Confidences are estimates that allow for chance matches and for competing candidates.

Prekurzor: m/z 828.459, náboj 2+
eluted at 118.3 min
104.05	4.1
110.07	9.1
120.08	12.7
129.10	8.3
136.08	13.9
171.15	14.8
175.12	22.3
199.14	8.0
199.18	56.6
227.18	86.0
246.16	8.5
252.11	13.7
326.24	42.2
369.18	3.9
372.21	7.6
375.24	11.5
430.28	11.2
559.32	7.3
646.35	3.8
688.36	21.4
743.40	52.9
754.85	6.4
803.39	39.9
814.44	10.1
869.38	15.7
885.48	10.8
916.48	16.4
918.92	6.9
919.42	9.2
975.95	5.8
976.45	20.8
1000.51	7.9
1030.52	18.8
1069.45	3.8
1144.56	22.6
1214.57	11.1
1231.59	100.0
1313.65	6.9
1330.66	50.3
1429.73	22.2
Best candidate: LIVVSNNIDEEALAR (fairly confident, 90%)
Molecular formula: C71H122N20O25
Theoretical neutral mass: 1654.8890 Da
From protein: Nicotinate phosphoribosyltransferase (NAPRT, Q6XQN6)
Residues whose order the peaks leave open: A12-L13
Fragment annotation:
171.15: internal VV-CO
175.12: y1+
199.14: internal VV
199.18: a2+
227.18: b2+
246.16: y2+
326.24: b3+
430.28: y4+
559.32: y5+
688.36: y6+
803.39: y7+
916.48: y8+
1030.52: y9+
1144.56: y10+
1214.57: y11-NH3+
1231.59: y11+
1313.65: y12-NH3+
1330.66: y12+
1429.73: y13+

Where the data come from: Sampled organism(s): Homo sapiens. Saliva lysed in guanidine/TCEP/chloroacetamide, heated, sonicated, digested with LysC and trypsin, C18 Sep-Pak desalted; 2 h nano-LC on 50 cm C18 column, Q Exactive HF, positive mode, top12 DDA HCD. Conditions of this sample: material: stimulated saliva; extract: LysC and trypsin digest; method: nano-LC C18 reversed phase, Q Exactive HF, top12 DDA HCD. The fragments were produced by HCD.